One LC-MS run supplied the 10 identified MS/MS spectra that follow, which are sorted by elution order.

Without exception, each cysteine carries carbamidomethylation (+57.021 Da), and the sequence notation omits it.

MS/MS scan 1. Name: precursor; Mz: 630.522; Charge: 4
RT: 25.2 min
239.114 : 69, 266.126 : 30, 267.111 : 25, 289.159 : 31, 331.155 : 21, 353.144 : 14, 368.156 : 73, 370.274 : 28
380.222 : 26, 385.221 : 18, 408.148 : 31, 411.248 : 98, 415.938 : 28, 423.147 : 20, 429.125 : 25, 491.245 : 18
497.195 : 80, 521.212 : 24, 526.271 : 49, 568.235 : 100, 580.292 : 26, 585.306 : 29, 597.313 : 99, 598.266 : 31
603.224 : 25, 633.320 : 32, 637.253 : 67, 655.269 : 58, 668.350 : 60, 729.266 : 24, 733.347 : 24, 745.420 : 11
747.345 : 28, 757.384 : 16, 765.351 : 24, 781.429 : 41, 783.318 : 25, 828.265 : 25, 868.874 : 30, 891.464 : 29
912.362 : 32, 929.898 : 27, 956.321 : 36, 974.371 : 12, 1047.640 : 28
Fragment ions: {"411.25": "y3 +VHR", "526.27": "y4 +D", "597.31": "y5 +A", "668.35": "y6 +A", "781.43": "y7 +L", "868.87": "y15++", "239.11": "b2 +TH", "368.16": "b3 +E", "497.20": "b4 +E", "568.24": "b5 +A", "655.27": "b6 +S", "783.32": "b7 +Q", "580.29": "y5-NH3", "891.46": "y8-H2O", "637.25": "b6-H2O", "266.13": "HQ internal"}
Match: THEEASQDSDEDEHQLAADVHR (0.99)
Monoisotopic mass: 2518.0593 Da; Backbone bonds with an ion: 11 of 21; Neutral mass: 2518.059 Da

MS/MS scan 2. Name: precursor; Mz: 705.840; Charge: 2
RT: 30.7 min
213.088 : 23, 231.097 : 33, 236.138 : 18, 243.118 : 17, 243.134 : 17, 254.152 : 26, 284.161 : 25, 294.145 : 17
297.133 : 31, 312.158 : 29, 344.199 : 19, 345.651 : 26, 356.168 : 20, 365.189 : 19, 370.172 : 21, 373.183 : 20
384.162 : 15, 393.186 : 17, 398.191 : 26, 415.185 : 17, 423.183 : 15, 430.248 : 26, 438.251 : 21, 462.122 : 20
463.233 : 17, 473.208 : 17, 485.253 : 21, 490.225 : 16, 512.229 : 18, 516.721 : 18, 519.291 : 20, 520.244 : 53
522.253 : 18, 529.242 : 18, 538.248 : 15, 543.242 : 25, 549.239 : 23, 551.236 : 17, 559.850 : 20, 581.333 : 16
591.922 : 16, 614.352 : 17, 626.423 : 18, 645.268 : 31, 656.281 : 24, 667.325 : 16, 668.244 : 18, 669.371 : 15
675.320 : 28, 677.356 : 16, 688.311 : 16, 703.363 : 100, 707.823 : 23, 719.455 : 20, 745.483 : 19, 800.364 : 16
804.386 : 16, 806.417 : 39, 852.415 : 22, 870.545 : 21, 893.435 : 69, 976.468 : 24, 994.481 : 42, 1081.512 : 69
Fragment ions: {"519.29": "y5", "677.36": "y7 +GT", "893.44": "y9 +SE", "994.48": "y10 +T", "1081.51": "y11 +S", "231.10": "b2 +ET", "284.16": "y3-NH3", "976.47": "y10-H2O", "213.09": "b2-H2O", "312.16": "b3-H2O", "373.18": "FAGP internal"}
Match: ETVSTSEGTFAGPK (0.99)
Monoisotopic mass: 1409.6674 Da; Backbone bonds with an ion: 6 of 13; Neutral mass: 1409.665 Da

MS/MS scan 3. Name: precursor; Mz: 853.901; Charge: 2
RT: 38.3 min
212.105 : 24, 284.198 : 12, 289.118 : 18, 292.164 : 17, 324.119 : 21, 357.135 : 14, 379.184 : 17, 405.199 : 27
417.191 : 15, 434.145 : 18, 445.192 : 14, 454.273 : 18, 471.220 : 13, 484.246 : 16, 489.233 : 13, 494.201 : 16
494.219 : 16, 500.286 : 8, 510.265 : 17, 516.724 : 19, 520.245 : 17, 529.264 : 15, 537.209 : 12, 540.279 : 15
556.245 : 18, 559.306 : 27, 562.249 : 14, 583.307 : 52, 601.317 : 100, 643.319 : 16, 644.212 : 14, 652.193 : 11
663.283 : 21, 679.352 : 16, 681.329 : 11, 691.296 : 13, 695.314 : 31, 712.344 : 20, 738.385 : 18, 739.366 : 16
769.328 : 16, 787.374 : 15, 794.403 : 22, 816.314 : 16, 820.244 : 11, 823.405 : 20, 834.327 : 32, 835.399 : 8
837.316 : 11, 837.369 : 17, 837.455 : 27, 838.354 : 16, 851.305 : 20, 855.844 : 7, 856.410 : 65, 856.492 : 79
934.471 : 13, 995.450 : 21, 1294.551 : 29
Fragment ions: {"1294.55": "y12", "284.20": "b3 +VAI", "712.34": "b7", "995.45": "b10 +PAD", "695.31": "y6-NH3", "489.23": "y9-H2O++"}
Match: VAIEPSDPADM[Oxidation]SALM[Oxidation]K (0.90)
Monoisotopic mass: 1705.7903 Da; Backbone bonds with an ion: 4 of 15; Neutral mass: 1705.787 Da

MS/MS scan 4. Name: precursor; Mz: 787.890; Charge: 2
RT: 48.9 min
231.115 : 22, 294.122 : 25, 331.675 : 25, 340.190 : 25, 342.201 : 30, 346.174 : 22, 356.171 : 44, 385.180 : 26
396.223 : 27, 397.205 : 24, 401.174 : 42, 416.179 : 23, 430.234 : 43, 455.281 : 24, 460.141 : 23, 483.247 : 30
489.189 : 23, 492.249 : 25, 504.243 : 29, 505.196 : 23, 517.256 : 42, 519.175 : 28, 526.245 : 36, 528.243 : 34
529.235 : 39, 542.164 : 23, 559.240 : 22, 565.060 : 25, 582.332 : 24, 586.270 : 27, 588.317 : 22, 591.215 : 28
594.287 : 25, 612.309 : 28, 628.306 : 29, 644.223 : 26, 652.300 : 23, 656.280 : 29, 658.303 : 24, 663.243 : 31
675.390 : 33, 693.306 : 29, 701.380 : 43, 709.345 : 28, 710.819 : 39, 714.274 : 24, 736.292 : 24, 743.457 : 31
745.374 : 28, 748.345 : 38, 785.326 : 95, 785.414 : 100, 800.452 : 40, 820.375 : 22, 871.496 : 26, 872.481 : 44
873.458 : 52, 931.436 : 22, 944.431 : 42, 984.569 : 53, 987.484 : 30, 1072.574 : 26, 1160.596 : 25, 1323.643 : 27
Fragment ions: {"430.23": "y4", "517.26": "y5 +S", "701.38": "y7 +AI", "800.45": "y8 +V", "871.50": "y9 +A", "984.57": "y10 +L", "591.22": "b5"}
Match: M[Oxidation]NDDVLAVAISPDAK (0.90)
Monoisotopic mass: 1573.7658 Da; Backbone bonds with an ion: 6 of 14; Neutral mass: 1573.765 Da

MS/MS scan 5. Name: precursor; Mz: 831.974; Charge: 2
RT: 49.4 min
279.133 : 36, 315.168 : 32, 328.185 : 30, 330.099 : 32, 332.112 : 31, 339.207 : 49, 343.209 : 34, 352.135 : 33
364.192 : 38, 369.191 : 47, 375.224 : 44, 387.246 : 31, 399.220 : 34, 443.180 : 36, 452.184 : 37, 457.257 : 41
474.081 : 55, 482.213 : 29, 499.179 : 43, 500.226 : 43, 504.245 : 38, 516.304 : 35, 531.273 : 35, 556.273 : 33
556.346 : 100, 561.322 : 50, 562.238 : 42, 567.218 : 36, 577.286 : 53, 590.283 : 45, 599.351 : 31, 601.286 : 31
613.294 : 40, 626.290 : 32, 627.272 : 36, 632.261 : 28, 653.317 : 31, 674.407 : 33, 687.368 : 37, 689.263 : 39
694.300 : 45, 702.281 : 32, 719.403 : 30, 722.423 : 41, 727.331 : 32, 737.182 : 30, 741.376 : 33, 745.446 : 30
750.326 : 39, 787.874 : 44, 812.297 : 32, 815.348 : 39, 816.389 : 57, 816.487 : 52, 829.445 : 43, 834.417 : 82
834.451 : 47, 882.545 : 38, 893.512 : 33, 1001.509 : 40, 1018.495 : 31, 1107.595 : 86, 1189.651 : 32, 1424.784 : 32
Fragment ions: {"375.22": "y3 +VEK", "561.32": "y5 +SV", "674.41": "y6 +L", "745.45": "y7 +A", "816.49": "y8 +A", "1107.60": "y10 +YQ", "556.35": "b5", "719.40": "b6 +Y", "1189.65": "b11", "457.26": "y4-NH3", "339.21": "b3-NH3", "829.45": "b7-H2O", "315.17": "NTV internal", "328.19": "VVE internal"}
Match: KINTVYQAALSVVEK (0.99)
Monoisotopic mass: 1661.9352 Da; Backbone bonds with an ion: 8 of 14; Neutral mass: 1661.933 Da

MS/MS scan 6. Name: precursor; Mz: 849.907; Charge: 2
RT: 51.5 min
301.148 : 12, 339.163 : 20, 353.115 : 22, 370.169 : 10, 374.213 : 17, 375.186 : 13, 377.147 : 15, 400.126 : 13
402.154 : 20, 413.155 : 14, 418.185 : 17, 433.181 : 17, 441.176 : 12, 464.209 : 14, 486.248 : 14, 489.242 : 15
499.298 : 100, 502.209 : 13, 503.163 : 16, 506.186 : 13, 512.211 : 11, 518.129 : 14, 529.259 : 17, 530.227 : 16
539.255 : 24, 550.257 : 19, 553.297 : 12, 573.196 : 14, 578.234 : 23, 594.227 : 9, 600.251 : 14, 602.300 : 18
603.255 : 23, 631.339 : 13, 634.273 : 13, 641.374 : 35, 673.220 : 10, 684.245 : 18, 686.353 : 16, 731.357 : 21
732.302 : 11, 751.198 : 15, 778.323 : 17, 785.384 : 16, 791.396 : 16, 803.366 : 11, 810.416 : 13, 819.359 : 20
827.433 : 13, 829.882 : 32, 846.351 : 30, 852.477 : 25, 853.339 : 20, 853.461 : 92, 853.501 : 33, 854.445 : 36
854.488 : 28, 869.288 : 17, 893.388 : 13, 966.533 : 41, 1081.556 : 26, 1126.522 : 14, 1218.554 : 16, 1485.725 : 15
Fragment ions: {"499.30": "y5", "641.37": "y7 +AA", "853.46": "y9 +PD", "966.53": "y10 +L", "1081.56": "y11 +D", "846.35": "b8", "600.25": "b6-H2O", "530.23": "DWDL internal"}
Match: AASSDWDLPDAAPGIGR (0.90)
Monoisotopic mass: 1697.8009 Da; Backbone bonds with an ion: 5 of 16; Neutral mass: 1697.799 Da

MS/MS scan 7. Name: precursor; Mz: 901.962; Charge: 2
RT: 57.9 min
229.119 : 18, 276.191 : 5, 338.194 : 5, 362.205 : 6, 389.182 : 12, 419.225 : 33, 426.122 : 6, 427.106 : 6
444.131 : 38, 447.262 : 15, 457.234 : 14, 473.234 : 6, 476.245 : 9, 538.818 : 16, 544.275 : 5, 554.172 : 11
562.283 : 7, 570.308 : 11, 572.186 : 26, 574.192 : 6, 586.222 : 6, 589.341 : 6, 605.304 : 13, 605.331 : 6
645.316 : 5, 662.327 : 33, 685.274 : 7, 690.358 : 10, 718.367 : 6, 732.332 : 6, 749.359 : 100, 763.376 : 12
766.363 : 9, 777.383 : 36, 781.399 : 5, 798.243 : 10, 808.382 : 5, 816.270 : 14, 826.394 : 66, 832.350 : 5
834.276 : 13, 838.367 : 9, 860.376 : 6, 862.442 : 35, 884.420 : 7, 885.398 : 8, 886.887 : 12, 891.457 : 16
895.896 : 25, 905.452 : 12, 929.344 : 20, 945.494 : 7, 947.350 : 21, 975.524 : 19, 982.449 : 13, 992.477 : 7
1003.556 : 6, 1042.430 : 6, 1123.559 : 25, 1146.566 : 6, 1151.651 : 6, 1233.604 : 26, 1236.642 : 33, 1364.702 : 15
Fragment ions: {"476.25": "y4", "589.34": "y5 +L", "718.37": "y6 +E", "945.49": "y8 +LN", "1146.57": "y10 +SN", "1233.60": "y11 +S", "229.12": "b2 +VE", "457.23": "b4 +ID", "570.31": "b5 +I"}
Match: VEIDISSNLNELDSVR (0.90)
Monoisotopic mass: 1801.9058 Da; Backbone bonds with an ion: 8 of 15; Neutral mass: 1801.909 Da

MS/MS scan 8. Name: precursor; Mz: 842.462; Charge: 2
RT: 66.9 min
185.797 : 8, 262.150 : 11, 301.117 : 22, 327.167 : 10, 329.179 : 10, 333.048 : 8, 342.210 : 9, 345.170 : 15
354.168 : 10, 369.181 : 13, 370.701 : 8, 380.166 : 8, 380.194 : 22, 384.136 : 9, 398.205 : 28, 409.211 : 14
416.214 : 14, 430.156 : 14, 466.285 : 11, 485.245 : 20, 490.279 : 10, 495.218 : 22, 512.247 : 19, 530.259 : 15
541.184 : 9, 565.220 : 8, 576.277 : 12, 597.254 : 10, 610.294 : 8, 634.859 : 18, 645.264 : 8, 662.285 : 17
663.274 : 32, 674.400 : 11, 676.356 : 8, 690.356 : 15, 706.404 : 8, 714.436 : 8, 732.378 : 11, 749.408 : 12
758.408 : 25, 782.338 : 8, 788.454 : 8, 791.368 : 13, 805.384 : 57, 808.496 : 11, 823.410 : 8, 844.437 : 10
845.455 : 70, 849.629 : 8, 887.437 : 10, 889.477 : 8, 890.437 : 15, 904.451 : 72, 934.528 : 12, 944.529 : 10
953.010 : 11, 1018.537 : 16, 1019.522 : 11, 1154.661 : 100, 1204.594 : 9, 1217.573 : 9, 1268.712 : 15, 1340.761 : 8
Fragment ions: {"732.38": "y6", "845.46": "y7 +L", "944.53": "y8 +V", "1154.66": "y10 +PL", "1268.71": "y11 +N", "634.86": "y11++", "749.41": "y14++ +GTA", "345.17": "b4", "416.21": "b5 +A", "530.26": "b6 +N", "327.17": "b4-H2O", "398.21": "b5-H2O", "512.25": "b6-H2O", "610.29": "b7-NH3", "934.53": "b10-H2O", "329.18": "VGTA internal"}
Match: SVGTANPLVLIDEIDK (0.90)
Monoisotopic mass: 1682.9091 Da; Backbone bonds with an ion: 7 of 15; Neutral mass: 1682.909 Da

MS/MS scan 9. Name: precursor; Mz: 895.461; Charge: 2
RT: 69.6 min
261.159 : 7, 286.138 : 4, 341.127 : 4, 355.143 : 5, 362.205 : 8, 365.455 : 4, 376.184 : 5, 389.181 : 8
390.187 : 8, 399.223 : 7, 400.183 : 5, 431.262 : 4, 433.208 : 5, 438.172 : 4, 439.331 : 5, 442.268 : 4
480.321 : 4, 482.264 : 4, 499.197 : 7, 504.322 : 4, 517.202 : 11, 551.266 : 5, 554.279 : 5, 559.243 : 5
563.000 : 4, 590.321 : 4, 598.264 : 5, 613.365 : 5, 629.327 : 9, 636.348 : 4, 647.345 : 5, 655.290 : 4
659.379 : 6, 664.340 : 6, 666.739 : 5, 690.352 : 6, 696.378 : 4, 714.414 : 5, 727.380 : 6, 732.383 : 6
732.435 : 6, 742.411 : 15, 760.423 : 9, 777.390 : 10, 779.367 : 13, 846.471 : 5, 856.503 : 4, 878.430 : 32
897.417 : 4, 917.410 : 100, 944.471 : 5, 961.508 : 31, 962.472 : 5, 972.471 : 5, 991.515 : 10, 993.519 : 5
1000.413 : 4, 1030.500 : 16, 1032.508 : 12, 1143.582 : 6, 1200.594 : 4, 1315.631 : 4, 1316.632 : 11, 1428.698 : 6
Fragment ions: {"433.21": "y3 +EER", "917.41": "y7", "1030.50": "y8 +L", "1143.58": "y9 +L", "1200.59": "y10 +G", "1315.63": "y11 +D", "1428.70": "y12 +I", "362.21": "b3 +TIF", "590.32": "b5 +ID", "647.35": "b6 +G", "760.42": "b7 +L", "629.33": "b6-H2O", "742.41": "b7-H2O", "732.44": "a7", "286.14": "IDG internal", "399.22": "IDGL internal", "517.20": "SWNE internal"}
Match: TIFIDGLLPSWNEER (0.99)
Monoisotopic mass: 1788.9046 Da; Backbone bonds with an ion: 7 of 14; Neutral mass: 1788.907 Da

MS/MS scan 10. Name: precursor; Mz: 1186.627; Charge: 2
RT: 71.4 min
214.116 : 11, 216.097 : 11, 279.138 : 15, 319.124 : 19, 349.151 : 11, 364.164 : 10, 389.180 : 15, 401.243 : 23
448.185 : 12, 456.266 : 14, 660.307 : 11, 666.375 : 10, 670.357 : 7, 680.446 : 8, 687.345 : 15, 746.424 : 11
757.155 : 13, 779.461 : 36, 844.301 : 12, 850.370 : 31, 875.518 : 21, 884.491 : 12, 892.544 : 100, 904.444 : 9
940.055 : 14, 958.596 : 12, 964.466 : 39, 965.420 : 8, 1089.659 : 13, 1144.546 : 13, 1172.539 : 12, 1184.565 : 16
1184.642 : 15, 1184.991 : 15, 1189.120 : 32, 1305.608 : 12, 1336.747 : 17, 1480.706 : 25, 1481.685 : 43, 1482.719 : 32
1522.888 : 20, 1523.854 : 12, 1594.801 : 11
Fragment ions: {"850.37": "y7", "1480.71": "y13", "214.12": "b2 +NV", "666.38": "b6", "779.46": "b7 +I", "892.54": "b8 +L", "1522.89": "b14", "875.52": "b8-NH3"}
Match: NVPELIILPVYSALPSEM[Oxidation]QSR (0.90)
Monoisotopic mass: 2371.2457 Da; Backbone bonds with an ion: 5 of 20; Neutral mass: 2371.239 Da

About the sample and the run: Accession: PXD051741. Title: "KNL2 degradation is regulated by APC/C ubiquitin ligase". Species: Arabidopsis thaliana. The study asks how the kinetochore protein KNL2 is degraded in Arabidopsis and tests the role of the APC/C ubiquitin ligase. Tagged KNL2 was affinity-purified from Arabidopsis suspension cells, and the co-purified proteins were identified by gel-based LC-MS/MS to find interaction partners, including ubiquitin-pathway proteins. Experimental condition: extract: IgG bead affinity purification, in-gel tryptic digest. Cleaved with trypsin. Recorded on maXis.